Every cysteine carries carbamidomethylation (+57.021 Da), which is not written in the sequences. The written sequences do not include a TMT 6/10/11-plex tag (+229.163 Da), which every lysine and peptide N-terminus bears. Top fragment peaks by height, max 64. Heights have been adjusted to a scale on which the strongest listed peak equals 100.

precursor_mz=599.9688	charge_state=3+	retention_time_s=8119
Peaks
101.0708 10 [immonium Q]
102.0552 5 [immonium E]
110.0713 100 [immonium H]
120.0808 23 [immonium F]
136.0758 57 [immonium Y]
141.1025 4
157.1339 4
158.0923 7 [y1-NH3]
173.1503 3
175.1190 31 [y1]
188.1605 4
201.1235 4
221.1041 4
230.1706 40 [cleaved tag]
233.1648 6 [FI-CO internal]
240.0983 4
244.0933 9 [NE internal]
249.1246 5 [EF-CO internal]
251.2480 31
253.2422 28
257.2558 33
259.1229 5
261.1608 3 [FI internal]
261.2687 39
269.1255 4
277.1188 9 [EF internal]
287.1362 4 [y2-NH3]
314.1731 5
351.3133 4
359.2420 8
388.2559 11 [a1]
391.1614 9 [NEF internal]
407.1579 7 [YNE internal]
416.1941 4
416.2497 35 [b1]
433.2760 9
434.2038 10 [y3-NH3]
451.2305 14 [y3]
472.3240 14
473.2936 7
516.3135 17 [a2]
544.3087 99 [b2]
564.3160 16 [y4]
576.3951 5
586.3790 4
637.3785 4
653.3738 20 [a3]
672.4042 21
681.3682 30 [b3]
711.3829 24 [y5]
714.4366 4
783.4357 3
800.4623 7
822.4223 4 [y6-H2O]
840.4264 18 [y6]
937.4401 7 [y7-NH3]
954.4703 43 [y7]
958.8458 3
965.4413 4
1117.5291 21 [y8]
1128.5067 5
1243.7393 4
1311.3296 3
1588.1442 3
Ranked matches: {"WQHYNEFIFER": 0.99}
Modifications: only the fixed ones; Elemental formula: C83[13C]4H117N20[15N]O21; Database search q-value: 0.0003; Species: Mytilus galloprovincialis; Precursor neutral mass: 1796.885 Da; Residues the ladder does not order: F9-E10

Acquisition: The sample originates from Mytilus galloprovincialis. The sample: run type: fraction series; material: gills; mixed conditions: control, solvent control (acetone) and TDCPP 10 µg/L at 7 and 28 days; extract: high pH reversed-phase peptide fraction; fraction: fraction 5. The digesting enzyme was trypsin. Mass spectrometer: LTQ Orbitrap Elite.